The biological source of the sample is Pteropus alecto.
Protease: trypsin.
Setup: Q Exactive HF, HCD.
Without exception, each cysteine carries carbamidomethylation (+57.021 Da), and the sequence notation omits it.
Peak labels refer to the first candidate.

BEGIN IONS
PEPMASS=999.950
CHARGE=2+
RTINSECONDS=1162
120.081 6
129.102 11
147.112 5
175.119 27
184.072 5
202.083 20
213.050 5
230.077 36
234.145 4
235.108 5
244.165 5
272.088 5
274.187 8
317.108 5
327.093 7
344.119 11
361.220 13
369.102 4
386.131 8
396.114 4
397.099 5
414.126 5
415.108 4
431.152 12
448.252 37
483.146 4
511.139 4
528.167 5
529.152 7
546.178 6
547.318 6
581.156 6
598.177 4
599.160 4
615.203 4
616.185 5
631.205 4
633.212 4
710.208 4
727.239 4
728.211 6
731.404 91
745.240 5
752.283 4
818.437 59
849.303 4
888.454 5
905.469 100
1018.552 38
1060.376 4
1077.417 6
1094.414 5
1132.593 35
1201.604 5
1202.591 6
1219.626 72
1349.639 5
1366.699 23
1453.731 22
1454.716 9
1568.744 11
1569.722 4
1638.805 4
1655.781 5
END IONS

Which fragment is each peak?
175.119 [y1 +R] | 274.187 [y2 +V] | 361.220 [y3 +S] | 448.252 [y4 +S] | 547.318 [y5 +V] | 731.404 [y7 +PS] | 818.437 [y8 +S] | 905.469 [y9 +S] | 1018.552 [y10 +L] | 1132.593 [y11 +N] | 1219.626 [y12 +S] | 1366.699 [y13 +F] | 1453.731 [y14 +S] | 1568.744 [y15 +D] | 1655.781 [y16 +S] | 230.077 [b2 +ND] | 344.119 [b3 +N] | 431.152 [b4 +S] | 546.178 [b5 +D] | 633.212 [b6 +S] | 1202.591 [y12-NH3] | 213.050 [b2-NH3] | 327.093 [b3-NH3] | 414.126 [b4-NH3] | 528.167 [b5-H2O] | 529.152 [b5-NH3] | 615.203 [b6-H2O] | 616.185 [b6-NH3] | 849.303 [b8-H2O] | 1077.417 [b10-NH3] | 202.083 [a2] | 235.108 [int(SF)] | 317.108 [int(DNS)] | 120.081 [imm. F]

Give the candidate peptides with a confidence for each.
NDNSDSFSNLSSPSVSSVR
Match confidence: secure, 99%